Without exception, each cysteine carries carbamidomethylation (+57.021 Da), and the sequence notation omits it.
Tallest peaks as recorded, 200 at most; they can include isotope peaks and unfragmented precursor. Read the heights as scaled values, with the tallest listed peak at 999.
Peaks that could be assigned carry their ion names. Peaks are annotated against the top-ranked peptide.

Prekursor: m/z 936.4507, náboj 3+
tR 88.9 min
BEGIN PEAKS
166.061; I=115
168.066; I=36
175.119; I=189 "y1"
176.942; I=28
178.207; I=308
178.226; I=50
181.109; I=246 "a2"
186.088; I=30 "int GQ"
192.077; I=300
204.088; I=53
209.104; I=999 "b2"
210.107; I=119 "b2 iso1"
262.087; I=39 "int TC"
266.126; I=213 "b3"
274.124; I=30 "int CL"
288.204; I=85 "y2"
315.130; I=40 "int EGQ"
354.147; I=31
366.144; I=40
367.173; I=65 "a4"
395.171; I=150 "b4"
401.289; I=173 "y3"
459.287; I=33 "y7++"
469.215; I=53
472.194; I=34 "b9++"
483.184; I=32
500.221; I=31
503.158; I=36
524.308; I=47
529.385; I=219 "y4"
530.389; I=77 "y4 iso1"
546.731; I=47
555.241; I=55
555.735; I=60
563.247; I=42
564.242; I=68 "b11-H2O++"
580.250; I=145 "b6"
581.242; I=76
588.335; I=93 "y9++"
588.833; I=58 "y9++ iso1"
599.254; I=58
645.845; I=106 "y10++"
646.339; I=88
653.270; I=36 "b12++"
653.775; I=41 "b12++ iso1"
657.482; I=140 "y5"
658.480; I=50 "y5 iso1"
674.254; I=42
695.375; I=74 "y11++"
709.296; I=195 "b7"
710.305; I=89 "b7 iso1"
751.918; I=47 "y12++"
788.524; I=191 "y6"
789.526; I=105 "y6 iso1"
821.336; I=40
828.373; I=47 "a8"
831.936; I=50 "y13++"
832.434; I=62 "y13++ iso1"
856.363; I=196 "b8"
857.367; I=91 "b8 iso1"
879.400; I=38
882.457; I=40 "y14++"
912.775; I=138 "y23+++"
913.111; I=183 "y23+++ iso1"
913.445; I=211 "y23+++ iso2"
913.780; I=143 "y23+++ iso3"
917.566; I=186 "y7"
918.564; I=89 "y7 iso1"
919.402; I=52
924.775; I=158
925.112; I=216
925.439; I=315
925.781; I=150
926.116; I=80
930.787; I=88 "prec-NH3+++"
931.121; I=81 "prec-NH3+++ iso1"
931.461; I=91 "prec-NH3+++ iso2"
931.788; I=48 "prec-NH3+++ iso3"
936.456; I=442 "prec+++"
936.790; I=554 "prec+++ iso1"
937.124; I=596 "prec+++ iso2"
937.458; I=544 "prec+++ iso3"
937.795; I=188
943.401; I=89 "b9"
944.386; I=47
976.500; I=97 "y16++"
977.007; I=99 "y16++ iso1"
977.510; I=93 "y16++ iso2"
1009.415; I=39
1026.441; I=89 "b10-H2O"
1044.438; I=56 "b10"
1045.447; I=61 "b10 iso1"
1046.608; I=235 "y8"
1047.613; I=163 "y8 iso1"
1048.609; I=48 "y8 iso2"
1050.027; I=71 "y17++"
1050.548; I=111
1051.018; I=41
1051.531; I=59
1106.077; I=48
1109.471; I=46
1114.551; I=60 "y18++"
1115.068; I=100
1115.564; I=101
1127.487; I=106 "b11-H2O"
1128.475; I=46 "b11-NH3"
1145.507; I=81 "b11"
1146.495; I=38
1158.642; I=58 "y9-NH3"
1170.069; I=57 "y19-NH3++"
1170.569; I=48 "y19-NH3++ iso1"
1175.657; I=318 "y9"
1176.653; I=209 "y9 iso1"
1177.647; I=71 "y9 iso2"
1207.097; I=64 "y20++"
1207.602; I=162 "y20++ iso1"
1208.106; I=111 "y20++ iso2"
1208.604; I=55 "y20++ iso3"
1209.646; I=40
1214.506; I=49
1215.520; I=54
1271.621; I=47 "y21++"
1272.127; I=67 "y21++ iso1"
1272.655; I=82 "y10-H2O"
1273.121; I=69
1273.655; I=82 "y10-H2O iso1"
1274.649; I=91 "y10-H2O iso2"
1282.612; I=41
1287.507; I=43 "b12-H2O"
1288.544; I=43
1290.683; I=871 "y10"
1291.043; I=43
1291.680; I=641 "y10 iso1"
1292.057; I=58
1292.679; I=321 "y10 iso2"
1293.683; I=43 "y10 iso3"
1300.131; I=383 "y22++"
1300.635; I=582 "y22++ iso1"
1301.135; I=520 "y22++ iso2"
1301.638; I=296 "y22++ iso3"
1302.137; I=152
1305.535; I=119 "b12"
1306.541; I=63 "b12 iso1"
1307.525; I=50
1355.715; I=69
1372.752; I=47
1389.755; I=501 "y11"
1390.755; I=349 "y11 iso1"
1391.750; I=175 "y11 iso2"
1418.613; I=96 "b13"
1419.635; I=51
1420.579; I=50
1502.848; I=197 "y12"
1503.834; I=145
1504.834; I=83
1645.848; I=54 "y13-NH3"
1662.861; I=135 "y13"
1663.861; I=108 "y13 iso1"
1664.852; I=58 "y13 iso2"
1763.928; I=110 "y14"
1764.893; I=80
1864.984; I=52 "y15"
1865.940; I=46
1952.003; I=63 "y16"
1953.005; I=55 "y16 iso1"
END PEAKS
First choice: AHGEGQEFSTTCLVDEEEMKKLLR
Confidence in the match: 99%
Other contenders: none close
Mods: only the fixed ones | Monoisotopic mass: 2806.3266 Da | Backbone bonds with an ion: 22 of 23 | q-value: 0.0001 | Precursor neutral mass: 2806.330 Da | Order taken from the database: G5-Q6

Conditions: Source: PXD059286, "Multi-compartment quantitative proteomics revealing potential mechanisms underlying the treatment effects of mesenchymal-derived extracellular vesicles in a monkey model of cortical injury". Species sampled: Macaca mulatta. Sample details: material: depleted plasma; health: cortical injury of primary motor cortex; time: 14 days after injury (before second infusion). Digestion protease: trypsin. The mass spectrometer used was Orbitrap Fusion Lumos, with HCD as the fragmentation method.